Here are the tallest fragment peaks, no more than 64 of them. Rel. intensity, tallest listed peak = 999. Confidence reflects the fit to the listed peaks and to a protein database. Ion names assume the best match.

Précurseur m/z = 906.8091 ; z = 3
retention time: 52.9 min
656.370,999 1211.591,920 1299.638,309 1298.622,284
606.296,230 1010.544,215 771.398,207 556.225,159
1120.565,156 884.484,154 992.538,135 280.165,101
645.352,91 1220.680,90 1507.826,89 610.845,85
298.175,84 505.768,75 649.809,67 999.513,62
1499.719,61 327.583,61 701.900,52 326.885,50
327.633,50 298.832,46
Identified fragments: 280.17 (y5 2+); 656.37 (y6 +P); 771.40 (y7 +D); 884.48 (y8 +L); 999.51 (y9 +D); 1211.59 (y11 +PD); 606.30 (y11 2+); 1298.62 (y12 +S); 649.81 (y12 2+); 1010.54 (b10); 1220.68 (b12 +PL); 610.85 (b12 2+); 1507.83 (b15 +SLS); 992.54 (b10-H2O); 645.35 (b13-H2O 2+); 701.90 (b14-H2O 2+); 298.18 (int(SPL)); 556.23 (int(PDDLD))
Candidates:
  KIAMHVAATSPLSLSPDDLDPAAIER	90%
Modifications: none
Molecular formula: C118H196N32O39S
Mass error: -0.1 ppm
Protein: Elongation factor Ts (tsf, B8GWS2)
Position in protein: 191-216
Organism: Caulobacter vibrioides
Precursor neutral mass: 2717.405 Da
Order not shown by the fragments: K1-S10, P11-L12, S13-L14, P16-D17, A22-R26

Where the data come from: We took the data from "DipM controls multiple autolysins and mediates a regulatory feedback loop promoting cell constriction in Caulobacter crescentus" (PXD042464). The sample derives from Caulobacter vibrioides. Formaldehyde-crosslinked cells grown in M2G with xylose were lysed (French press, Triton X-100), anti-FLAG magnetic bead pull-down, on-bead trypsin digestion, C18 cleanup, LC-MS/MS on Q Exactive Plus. Experimental condition: strain: NA1000 derivative; material: cells; extract: anti-FLAG co-immunoprecipitation after formaldehyde crosslinking. Digest: trypsin. The mass spectrometer used was Q Exactive Plus, with HCD as the fragmentation method.